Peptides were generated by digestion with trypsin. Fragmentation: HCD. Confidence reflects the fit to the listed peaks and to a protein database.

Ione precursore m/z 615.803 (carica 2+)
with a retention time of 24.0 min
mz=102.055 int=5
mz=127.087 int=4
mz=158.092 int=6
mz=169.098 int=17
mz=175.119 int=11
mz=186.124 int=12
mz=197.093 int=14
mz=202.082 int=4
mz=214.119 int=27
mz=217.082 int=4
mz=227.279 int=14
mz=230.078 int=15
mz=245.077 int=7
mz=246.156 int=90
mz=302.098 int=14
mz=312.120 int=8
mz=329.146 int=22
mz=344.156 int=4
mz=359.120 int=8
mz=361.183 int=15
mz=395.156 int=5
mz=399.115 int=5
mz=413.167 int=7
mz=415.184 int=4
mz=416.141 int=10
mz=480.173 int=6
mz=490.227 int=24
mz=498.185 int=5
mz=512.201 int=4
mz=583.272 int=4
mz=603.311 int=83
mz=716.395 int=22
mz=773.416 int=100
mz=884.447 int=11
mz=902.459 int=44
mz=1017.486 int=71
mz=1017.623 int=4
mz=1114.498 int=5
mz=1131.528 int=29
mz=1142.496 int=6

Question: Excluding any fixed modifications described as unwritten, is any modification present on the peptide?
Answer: None to report.

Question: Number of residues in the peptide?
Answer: Its length is 11 residues.

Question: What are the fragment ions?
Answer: 175.119: y1 +R; 246.156: y2 +A; 361.183: y3 +D; 490.227: y4 +E; 603.311: y5 +I; 716.395: y6 +I; 773.416: y7 +G; 902.459: y8 +E; 1017.486: y9 +D; 1131.528: y10 +N; 214.119: b2 +VN; 329.146: b3 +D; 158.092: y1-NH3; 344.156: y3-NH3; 884.447: y8-H2O; 1114.498: y10-NH3; 197.093: b2-NH3; 312.120: b3-NH3; 498.185: b5-NH3; 186.124: a2; 202.082: int(ND-CO); 217.082: int(DE-CO); 230.078: int(ND); 245.077: int(DE); 302.098: int(DEG); 359.120: int(NDE); 415.184: int(DEGI); 416.141: int(NDEG); 102.055: E immonium

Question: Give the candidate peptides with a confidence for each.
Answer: VNDEGIIEDAR (confidence 0.99)

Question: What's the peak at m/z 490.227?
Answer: At m/z 490.227 the ion is y4, which denotes the last 4 residues (EDAR), charge 1+.

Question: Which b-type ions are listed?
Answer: b2 and b3.